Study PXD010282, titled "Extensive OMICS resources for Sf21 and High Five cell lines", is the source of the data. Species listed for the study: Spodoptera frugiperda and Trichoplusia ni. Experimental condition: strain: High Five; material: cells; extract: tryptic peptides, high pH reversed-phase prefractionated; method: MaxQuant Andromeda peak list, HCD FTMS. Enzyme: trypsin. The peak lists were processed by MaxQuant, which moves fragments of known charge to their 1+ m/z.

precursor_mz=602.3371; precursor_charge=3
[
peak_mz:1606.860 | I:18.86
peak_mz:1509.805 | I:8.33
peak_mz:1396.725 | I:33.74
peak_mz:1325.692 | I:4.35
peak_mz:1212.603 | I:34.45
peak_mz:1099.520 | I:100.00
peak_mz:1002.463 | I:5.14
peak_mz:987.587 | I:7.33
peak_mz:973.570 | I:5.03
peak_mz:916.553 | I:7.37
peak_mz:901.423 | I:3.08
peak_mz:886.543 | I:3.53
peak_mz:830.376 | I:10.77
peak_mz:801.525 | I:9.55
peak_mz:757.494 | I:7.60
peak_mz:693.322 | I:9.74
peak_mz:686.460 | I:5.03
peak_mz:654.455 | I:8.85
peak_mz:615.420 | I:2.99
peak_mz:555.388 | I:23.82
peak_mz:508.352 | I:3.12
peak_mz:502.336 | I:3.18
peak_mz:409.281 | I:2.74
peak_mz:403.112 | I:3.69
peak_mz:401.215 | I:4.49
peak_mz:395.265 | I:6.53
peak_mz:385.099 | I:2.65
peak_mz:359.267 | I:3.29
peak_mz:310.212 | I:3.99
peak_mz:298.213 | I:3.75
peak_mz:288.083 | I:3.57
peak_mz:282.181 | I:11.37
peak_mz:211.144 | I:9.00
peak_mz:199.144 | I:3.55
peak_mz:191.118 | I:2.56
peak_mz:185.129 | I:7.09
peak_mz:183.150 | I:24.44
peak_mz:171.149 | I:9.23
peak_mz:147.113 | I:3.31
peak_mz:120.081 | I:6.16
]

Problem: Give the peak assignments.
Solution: 1099.520 y9, 1212.603 y10, 1396.725 y12, 183.150 int PI-CO, 1606.860 y14, 282.181 int PIA, 830.376 y6, 693.322 y5, 171.149 a2, 211.144 int PI, 1509.805 y13, 185.129 int IA, 395.265 int PIAI, 1002.463 y8, 401.215 y3, 1325.692 y11, 310.212 int VPI, 298.213 int IAI, 199.144 b2, 508.352 int PIAIL, 901.423 y7, 409.281 b4

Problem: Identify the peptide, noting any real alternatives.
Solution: VVPIAILPTAHYEPER
Confidence: 0.99
Close rivals: none in contention

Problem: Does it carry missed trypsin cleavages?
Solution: No site was missed.

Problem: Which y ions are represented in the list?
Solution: y3, y5, y6, y7, y8, y9, y10, y11, y12, y13 and y14.